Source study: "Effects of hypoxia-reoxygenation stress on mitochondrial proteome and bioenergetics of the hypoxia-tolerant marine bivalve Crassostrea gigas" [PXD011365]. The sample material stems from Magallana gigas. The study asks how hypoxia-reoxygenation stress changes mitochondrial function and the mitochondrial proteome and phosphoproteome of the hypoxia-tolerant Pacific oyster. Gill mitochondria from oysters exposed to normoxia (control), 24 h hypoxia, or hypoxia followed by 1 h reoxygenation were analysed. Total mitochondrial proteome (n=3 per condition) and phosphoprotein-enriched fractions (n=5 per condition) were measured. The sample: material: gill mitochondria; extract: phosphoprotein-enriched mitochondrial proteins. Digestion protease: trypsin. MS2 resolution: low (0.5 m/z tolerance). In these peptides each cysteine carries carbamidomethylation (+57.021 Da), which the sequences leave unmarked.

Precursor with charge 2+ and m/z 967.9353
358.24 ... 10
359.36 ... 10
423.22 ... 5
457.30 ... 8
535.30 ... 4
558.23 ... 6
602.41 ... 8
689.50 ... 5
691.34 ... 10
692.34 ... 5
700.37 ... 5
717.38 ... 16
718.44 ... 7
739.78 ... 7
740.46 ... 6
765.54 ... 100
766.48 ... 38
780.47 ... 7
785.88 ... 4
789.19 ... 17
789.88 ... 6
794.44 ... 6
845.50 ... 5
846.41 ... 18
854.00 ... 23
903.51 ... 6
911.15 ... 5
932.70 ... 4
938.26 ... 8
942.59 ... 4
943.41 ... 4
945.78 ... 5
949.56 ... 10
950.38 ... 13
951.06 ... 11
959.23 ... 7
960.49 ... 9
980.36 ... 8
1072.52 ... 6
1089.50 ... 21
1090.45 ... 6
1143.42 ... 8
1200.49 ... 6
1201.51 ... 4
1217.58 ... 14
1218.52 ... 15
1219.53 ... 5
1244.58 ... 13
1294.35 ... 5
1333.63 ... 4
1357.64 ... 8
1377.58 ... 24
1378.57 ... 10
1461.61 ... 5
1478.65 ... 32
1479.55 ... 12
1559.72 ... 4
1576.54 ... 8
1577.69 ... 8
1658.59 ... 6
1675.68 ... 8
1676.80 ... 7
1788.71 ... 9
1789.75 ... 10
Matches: {"DIEVTCQENEDNEVIK": "high, 99%"}
Modifications: only the fixed ones
Elemental formula: C78H127N21O34S
Theoretical neutral mass: 1933.8575 Da
Error: -0.8 ppm
Explained intensity: 47%
Backbone bonds with an ion: 11 of 15
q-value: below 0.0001
Measured neutral mass: 1933.856 Da
Ion assignments: 1478.65 y12, 1377.58 y11, 854.00 y14(2+), 1089.50 y9 or b9, 846.41 b7 or y7, 717.38 y6, 1218.52 b10, 1217.58 y10, 1479.55 y12 M+1, 1378.57 y11 M+1, 359.36 y3, 1789.75 b15 M+1, 358.24 b3, 1788.71 b15, 960.49 y8, 1576.54 b13, 1675.68 b14, 457.30 b4, 602.41 y5, 739.78 y12(2+), 780.47 y13-H2O(2+), 1676.80 b14 M+1, 558.23 b5, 1658.59 b14-NH3, 689.50 y11(2+), 1219.53 b10 M+1, 1461.61 y12-NH3, 942.59 y8-H2O, 1333.63 b11